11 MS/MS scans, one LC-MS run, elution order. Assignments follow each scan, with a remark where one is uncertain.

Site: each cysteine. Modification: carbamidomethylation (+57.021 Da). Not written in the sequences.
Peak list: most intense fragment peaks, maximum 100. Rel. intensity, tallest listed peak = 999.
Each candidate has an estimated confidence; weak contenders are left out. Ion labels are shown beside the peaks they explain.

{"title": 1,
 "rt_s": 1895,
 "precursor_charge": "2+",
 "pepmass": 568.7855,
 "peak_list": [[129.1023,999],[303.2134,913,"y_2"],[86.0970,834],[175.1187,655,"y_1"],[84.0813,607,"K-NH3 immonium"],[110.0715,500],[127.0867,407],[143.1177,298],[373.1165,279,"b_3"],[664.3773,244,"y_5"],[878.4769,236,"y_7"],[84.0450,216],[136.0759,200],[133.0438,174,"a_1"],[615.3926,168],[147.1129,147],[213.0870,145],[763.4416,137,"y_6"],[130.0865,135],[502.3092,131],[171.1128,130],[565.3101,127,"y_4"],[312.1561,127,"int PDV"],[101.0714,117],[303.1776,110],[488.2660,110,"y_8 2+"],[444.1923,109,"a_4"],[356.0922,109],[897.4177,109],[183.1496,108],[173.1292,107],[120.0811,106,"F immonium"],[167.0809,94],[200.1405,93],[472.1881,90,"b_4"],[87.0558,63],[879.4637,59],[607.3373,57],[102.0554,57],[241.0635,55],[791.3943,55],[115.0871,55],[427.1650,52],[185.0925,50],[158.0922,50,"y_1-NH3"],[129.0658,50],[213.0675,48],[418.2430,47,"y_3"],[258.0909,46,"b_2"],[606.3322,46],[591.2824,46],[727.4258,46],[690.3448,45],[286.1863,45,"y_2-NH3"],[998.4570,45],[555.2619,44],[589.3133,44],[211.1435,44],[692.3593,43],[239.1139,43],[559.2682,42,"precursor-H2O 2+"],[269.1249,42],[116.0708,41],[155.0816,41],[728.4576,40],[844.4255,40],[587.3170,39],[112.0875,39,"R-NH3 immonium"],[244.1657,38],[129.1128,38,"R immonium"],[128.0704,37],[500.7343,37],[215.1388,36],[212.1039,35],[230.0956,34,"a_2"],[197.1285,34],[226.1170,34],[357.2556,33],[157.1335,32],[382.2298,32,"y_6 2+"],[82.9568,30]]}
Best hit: CPDVVFDKR picked at isotope +1
Conf.: confident, 99%

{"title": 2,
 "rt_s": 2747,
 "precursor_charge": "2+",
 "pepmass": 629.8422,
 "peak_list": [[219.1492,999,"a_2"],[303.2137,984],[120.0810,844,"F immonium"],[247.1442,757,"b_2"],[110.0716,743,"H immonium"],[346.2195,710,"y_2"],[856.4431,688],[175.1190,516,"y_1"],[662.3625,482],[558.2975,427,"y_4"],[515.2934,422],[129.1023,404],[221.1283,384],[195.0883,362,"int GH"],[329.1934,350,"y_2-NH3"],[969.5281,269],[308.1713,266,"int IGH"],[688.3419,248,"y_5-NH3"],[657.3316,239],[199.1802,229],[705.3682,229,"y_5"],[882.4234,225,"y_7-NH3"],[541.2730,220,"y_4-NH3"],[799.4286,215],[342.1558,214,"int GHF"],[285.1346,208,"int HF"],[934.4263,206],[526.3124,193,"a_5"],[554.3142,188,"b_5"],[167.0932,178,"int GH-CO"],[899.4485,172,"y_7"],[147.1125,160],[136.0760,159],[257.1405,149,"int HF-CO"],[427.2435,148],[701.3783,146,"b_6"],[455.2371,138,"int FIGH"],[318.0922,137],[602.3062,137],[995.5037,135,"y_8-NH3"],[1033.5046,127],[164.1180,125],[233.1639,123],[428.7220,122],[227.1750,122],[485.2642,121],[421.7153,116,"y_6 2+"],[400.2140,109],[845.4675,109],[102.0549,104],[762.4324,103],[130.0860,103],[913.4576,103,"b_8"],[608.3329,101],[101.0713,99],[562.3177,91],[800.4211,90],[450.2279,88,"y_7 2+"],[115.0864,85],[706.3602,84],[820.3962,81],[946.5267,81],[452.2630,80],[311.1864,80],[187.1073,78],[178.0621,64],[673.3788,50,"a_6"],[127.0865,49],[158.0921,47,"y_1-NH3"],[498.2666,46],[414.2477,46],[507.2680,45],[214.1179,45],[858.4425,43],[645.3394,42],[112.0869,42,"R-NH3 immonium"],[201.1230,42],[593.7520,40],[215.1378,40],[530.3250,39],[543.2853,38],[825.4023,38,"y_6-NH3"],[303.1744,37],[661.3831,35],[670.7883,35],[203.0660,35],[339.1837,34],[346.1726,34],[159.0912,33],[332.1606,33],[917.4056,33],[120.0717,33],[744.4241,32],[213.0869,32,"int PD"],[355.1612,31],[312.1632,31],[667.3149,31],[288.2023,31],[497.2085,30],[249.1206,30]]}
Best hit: VFIGHFPDK[+43.0058]R
Conf.: probable, 85%

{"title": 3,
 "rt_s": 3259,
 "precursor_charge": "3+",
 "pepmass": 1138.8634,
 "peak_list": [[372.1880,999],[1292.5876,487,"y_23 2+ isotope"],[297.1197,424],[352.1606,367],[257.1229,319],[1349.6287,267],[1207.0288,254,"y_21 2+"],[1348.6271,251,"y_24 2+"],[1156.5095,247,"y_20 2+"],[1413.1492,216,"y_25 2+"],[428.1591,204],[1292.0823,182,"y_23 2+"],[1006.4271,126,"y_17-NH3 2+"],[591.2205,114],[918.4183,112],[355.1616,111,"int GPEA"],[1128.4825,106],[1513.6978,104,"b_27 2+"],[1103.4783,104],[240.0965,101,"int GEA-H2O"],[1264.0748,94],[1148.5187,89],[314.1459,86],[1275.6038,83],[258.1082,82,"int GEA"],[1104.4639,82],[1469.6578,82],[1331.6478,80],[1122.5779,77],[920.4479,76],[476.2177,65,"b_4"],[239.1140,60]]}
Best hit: SKEMIELGITGPEAHEM[+15.9949]CRPEEVEGEAVNR picked at isotope +1
Conf.: possible, 55%

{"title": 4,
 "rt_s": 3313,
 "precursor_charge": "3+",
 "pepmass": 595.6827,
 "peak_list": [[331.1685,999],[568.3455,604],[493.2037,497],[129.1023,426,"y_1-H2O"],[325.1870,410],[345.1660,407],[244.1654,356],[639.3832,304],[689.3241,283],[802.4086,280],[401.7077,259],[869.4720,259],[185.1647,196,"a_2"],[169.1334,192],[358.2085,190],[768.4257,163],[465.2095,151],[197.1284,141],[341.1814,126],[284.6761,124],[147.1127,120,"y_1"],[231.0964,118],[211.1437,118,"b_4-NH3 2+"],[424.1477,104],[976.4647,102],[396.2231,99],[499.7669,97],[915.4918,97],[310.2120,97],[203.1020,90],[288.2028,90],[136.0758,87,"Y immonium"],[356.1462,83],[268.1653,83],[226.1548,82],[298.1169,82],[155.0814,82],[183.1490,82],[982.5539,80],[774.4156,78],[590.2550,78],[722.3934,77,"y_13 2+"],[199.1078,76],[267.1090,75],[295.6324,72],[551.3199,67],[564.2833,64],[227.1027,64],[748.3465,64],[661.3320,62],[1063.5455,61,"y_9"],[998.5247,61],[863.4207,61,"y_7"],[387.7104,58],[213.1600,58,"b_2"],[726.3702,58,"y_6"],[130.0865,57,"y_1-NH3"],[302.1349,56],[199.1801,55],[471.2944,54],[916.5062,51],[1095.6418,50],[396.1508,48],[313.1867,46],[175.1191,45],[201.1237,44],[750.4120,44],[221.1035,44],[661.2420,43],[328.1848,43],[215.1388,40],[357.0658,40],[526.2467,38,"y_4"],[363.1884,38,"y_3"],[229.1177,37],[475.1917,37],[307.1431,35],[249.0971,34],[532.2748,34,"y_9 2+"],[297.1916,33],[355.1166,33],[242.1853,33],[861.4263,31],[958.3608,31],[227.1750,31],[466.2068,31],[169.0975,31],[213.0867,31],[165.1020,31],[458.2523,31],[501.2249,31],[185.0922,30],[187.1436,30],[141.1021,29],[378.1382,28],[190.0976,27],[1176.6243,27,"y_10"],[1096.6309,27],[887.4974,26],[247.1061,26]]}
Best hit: VLKPGLLSLHSIYSEK picked at isotope +1
Conf.: probable, 85%

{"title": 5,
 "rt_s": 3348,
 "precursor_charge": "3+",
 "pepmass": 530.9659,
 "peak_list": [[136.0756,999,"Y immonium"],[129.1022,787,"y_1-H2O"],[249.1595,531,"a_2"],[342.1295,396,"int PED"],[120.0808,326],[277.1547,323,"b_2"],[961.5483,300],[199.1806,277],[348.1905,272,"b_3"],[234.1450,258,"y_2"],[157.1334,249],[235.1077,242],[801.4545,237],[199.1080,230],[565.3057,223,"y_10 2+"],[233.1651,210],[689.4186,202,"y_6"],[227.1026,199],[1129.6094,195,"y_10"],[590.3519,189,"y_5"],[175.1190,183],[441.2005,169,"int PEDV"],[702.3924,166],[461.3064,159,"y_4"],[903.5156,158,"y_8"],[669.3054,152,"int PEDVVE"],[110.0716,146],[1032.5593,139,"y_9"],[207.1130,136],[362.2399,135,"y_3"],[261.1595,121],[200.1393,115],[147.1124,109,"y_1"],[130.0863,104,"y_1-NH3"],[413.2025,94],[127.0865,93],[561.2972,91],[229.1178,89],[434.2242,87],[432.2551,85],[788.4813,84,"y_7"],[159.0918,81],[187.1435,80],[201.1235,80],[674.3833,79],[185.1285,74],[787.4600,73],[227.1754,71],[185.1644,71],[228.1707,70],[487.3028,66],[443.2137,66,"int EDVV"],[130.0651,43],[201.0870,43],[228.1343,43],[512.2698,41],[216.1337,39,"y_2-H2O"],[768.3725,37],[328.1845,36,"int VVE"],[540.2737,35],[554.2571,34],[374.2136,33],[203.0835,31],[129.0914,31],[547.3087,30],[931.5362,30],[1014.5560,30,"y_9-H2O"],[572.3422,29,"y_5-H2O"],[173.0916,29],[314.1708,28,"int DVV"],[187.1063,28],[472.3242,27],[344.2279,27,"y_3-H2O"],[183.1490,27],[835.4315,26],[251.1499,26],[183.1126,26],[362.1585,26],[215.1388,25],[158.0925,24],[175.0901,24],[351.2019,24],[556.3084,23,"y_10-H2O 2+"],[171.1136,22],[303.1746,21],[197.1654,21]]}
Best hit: IYALPEDVVEVKSK picked at isotope +1
Conf.: confident, 99%

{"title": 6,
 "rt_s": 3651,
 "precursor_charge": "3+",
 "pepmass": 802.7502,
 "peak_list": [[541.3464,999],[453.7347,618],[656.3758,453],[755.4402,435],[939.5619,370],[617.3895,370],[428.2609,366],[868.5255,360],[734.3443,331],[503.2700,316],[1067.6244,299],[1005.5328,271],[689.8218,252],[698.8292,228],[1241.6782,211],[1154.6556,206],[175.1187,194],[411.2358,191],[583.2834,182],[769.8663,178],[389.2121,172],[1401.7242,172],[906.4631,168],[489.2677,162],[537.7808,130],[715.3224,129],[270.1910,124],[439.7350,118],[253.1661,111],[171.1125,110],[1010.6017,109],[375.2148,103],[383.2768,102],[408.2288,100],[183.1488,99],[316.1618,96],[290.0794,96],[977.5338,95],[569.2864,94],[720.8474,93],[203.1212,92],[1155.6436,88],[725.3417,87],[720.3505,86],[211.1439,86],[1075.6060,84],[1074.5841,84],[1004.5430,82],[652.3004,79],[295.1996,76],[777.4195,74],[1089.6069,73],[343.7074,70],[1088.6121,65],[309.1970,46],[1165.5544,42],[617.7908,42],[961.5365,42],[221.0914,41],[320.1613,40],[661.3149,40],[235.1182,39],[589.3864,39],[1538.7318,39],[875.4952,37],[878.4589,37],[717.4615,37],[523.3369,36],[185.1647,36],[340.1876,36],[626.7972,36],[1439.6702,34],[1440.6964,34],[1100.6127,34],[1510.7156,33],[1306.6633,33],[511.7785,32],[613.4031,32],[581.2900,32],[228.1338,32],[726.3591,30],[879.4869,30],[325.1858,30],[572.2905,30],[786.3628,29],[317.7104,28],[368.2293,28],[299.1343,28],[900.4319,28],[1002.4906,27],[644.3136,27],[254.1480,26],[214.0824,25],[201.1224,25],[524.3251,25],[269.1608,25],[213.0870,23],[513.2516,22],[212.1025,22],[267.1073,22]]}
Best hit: unknown

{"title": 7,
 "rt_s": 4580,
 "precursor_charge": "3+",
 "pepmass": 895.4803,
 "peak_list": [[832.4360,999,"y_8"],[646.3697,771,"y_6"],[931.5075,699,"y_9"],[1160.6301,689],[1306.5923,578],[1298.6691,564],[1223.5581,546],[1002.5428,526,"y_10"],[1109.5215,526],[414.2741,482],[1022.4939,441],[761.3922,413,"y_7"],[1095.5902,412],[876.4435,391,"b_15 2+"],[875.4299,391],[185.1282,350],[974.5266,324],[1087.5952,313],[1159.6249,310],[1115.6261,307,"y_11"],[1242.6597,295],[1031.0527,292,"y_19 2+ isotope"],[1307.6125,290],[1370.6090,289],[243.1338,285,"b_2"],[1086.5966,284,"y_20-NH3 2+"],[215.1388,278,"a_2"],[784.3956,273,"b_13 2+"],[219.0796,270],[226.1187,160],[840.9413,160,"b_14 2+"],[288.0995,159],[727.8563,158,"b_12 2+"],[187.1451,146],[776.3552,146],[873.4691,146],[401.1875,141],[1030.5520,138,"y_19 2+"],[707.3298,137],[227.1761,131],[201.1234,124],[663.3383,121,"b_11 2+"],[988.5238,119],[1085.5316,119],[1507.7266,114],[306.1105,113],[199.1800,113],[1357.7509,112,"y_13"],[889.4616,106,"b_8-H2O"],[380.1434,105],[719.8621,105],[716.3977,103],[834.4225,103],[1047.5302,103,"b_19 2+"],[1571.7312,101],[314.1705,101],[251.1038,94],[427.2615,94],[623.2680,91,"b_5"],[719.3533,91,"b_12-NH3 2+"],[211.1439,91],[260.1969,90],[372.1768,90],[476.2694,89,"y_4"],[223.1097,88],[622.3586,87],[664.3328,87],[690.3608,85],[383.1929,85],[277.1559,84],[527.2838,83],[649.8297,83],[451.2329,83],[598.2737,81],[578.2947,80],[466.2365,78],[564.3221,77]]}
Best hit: IENHEGVKRFDEILAVADGIMVAR picked at isotope +2
Conf.: confident, 99%

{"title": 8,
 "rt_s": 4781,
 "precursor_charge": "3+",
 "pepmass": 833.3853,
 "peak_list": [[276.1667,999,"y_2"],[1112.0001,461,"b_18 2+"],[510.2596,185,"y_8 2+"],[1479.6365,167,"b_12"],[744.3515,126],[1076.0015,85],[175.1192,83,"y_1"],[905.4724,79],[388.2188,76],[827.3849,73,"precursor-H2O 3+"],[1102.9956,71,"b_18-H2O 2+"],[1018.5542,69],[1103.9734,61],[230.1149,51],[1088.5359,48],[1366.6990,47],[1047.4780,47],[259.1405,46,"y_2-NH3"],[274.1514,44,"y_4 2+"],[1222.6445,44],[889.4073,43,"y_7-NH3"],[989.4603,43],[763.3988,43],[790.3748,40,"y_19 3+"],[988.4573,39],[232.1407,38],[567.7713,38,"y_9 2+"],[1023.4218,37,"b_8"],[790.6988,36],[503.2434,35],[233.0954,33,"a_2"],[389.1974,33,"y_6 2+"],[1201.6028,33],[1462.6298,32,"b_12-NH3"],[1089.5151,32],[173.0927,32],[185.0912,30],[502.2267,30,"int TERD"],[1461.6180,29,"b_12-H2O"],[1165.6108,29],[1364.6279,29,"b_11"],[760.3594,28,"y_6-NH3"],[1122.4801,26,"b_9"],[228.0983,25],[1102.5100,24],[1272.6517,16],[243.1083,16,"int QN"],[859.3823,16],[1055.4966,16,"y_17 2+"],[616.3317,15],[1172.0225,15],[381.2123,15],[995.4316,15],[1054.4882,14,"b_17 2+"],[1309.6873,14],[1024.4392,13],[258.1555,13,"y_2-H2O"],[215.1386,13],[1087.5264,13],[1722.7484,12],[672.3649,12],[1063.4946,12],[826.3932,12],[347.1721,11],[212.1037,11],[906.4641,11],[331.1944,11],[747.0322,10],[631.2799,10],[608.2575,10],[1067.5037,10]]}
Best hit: EMQNQLQEVLEDLETERDTR and a sodium ion in place of a proton (+21.982 Da), position not fixed by the fragments
Conf.: probable, 90%

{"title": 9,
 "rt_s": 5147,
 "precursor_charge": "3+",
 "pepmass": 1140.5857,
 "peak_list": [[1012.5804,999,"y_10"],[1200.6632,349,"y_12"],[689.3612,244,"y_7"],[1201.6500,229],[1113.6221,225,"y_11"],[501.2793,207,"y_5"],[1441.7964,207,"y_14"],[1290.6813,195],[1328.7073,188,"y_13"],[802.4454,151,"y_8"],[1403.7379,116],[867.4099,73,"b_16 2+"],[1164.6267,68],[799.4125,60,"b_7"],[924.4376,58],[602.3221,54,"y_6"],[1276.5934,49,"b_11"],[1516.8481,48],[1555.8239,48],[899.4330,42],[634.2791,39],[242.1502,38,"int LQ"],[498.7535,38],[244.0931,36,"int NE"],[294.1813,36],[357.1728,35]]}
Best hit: NKTNNNINESFTGLADMLLQSTPIISTPASAR picked at isotope +1
Conf.: probable, 90%

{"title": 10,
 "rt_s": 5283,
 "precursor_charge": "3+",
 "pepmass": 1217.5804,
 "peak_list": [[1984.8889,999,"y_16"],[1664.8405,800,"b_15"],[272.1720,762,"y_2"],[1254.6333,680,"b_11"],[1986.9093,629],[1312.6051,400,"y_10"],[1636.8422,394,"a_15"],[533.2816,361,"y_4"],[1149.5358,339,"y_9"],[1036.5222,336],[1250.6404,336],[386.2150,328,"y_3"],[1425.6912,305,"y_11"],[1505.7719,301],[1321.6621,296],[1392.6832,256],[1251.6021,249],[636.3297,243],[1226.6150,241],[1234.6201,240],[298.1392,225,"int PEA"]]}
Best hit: DNRVFLFGGTFPEAIPDSEMLYNTCQIFNPR picked at isotope +2
Conf.: probable, 90%

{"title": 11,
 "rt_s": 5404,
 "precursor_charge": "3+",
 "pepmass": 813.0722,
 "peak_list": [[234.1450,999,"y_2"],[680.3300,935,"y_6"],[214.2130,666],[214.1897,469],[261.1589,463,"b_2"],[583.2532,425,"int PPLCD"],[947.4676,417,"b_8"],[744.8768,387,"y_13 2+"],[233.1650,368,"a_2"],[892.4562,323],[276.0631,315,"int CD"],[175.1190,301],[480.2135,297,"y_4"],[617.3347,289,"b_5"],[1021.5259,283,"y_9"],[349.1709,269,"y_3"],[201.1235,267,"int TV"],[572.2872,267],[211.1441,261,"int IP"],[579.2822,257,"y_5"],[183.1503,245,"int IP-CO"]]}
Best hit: FLVEQGCIPPLCDLLTVMDSK picked at isotope +2
Conf.: probable, 90%

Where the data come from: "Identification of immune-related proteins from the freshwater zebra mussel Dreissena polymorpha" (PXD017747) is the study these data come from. organism=Dreissena polymorpha. Digestion: trypsin. Data were collected on Q Exactive HF.